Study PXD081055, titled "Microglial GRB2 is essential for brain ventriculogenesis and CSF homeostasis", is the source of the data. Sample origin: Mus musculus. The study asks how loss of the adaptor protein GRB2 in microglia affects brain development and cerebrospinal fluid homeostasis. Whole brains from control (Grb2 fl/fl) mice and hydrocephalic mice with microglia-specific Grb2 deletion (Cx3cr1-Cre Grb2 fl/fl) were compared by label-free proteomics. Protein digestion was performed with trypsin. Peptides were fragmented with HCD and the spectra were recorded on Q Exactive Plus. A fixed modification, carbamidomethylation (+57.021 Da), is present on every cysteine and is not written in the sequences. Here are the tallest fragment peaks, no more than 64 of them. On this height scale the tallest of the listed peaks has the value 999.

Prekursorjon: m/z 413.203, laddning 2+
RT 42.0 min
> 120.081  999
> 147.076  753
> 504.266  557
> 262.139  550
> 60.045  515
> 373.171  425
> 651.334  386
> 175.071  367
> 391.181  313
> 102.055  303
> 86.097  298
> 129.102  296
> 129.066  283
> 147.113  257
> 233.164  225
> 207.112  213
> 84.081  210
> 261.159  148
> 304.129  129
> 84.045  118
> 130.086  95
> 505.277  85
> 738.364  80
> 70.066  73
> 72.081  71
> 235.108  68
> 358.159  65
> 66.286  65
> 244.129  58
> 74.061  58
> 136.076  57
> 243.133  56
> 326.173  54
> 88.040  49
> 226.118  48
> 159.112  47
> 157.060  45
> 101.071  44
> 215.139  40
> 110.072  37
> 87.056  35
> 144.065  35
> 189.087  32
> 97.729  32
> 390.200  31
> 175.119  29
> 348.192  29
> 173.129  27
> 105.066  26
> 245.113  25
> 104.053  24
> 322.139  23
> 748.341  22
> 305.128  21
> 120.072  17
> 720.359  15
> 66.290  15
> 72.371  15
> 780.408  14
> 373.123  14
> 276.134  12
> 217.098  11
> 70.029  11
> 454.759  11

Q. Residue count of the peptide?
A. 7 residues.

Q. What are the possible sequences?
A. SSFLEDK (99%)

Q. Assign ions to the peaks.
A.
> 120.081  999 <immonium F>
> 147.076  753 <a2>
> 504.266  557 <y4>
> 262.139  550 <y2>
> 60.045  515 <a1>
> 373.171  425 <y3-H2O>
> 651.334  386 <y5>
> 175.071  367 <b2>
> 391.181  313 <y3>
> 102.055  303 <immonium E>
> 86.097  298 <immonium L/I>
> 129.102  296 <y1-H2O>
> 129.066  283 <?>
> 147.113  257 <y1>
> 233.164  225 <internal FL-CO>
> 207.112  213 <internal SF-CO>
> 84.081  210 <immonium K-NH3>
> 261.159  148 <internal FL>
> 304.129  129 <b3-H2O>
> 84.045  118 <immonium E-H2O>
> 130.086  95 <y1-NH3>
> 505.277  85 <?>
> 738.364  80 <y6>
> 70.066  73 <?>
> 72.081  71 <?>
> 235.108  68 <internal SF>
> 358.159  65 <internal LED>
> 66.286  65 <?>
> 244.129  58 <y2-H2O>
> 74.061  58 <?>
> 136.076  57 <?>
> 243.133  56 <internal LE>
> 326.173  54 <y5++>
> 88.040  49 <immonium D>
> 226.118  48 <?>
> 159.112  47 <?>
> 157.060  45 <b2-H2O>
> 101.071  44 <?>
> 215.139  40 <internal LE-CO>
> 110.072  37 <?>
> 87.056  35 <?>
> 144.065  35 <?>
> 189.087  32 <?>
> 97.729  32 <?>
> 390.200  31 <internal FLE>
> 175.119  29 <?>
> 348.192  29 <internal SFL>
> 173.129  27 <?>
> 105.066  26 <?>
> 245.113  25 <y2-NH3>
> 104.053  24 <?>
> 322.139  23 <b3>
> 748.341  22 <?>
> 305.128  21 <?>
> 120.072  17 <?>
> 720.359  15 <y6-H2O>
> 66.290  15 <?>
> 72.371  15 <?>
> 780.408  14 <?>
> 373.123  14 <?>
> 276.134  12 <?>
> 217.098  11 <internal SF-H2O>
> 70.029  11 <?>
> 454.759  11 <?>